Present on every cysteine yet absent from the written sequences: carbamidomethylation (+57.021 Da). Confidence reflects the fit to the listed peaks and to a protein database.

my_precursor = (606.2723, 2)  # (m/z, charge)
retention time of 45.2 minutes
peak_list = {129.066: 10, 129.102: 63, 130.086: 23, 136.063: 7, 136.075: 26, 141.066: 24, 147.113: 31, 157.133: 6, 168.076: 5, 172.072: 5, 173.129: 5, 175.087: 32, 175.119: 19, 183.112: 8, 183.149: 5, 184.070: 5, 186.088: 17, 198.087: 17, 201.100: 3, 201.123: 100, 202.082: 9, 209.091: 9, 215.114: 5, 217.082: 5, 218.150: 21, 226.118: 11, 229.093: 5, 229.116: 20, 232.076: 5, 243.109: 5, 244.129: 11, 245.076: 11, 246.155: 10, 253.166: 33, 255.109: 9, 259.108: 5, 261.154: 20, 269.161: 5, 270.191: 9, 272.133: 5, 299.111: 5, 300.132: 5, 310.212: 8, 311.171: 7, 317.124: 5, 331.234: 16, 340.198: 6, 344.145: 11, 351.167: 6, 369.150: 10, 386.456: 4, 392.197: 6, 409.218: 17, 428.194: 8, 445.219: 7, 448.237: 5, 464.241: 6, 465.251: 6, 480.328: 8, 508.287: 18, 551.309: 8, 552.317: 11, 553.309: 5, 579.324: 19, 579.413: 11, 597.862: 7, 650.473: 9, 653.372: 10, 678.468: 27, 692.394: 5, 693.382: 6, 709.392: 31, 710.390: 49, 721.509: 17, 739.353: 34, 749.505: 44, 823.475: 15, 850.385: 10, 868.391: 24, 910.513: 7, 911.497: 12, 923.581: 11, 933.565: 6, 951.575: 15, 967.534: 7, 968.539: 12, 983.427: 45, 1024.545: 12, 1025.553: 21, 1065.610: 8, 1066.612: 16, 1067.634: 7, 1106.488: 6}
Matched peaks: 175.119 (y1 +R), 246.155 (y2 +A), 409.218 (y3 +Y), 508.287 (y4 +V), 579.324 (y5 +A), 739.353 (y6 +C), 868.391 (y7 +E), 983.427 (y8 +D), 229.116 (b2 +DL), 344.145 (b3 +D), 392.197 (y3-17), 850.385 (y7-18), 201.123 (a2), 136.075 (immonium Y)
Best candidate: DLDECAVYAR
Estimated confidence: 0.99
PTMs: only the fixed ones; Calculated mass: 1210.5288 Da; Matched intensity: 27%; Bond coverage: 8 of 9; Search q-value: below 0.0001; Species: Cupriavidus metallidurans; Precursor neutral mass: 1210.530 Da
Probably mixed in: GGAGGSIGTGYLAK, 2+, precursor 604.82. Ions: 147.113 (y1), 186.088 (b3), 218.150 (y2), 243.109 (b4), 300.132 (b5), 331.234 (y3)

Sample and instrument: Biological source: Cupriavidus metallidurans CH34. Recorded for this sample: medium: Tris-buffered mineral salt medium with sodium gluconate. Digestion of the proteins employed trypsin. Instrument: Orbitrap Exploris 480 (fragmentation by HCD).